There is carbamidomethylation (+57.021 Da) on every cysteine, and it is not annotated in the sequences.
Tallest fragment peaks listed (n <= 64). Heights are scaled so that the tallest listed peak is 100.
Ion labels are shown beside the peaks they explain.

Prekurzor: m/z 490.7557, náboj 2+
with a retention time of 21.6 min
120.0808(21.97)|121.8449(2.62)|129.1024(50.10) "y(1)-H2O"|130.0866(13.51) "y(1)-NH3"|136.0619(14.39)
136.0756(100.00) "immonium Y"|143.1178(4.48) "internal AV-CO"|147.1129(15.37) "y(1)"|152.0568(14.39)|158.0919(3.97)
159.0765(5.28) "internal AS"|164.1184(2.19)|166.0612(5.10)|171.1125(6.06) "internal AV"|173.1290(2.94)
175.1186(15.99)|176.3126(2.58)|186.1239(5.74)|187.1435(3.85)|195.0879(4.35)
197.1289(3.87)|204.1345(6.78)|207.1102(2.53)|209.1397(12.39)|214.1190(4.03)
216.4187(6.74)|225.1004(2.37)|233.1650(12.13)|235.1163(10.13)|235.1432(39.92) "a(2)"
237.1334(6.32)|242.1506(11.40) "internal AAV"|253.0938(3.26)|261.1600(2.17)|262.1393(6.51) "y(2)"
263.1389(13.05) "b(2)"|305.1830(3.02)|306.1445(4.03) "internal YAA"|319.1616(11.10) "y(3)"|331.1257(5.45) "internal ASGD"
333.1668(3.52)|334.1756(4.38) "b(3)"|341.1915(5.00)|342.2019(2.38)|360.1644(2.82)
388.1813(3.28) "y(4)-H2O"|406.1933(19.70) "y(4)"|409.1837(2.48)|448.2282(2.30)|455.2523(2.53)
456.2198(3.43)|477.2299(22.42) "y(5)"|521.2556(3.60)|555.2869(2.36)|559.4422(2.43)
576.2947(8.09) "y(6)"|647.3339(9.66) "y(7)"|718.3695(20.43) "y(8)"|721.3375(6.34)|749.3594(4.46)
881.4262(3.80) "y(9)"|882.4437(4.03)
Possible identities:
- VYAAVASGDK (near certain)
Formula: C43H69N11O15; Theoretical neutral mass: 979.4975 Da; Matched intensity: 63%; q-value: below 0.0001; Order not fixed by the main ion series: none

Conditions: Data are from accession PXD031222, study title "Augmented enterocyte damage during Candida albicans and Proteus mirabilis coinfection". Species listed for the study: Candida albicans and Proteus mirabilis HI4320. Protease used: trypsin. Data were collected on Q Exactive HF.